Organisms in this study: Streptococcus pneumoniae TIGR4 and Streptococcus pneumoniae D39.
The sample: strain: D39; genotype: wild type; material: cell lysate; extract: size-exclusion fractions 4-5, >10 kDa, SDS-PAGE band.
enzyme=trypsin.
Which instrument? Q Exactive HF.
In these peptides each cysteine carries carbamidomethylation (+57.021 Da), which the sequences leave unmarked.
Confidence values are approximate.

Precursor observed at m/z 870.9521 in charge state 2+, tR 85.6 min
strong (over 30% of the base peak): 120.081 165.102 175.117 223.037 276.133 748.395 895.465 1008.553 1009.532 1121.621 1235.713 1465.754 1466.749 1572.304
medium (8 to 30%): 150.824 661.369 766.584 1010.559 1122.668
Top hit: FQTENILFSPEFLR (confident)
Mods: none
Precursor error: +0.8 ppm
Share of listed intensity explained: 66%
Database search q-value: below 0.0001
Observed mass: 1739.890 Da
Ion assignments:
  175.117 y1
  661.369 y5
  748.395 y6
  895.465 y7
  1008.553 y8
  1121.621 y9
  1465.754 y12
  276.133 b2
  120.081 imm. F
  1466.749 y12 isotope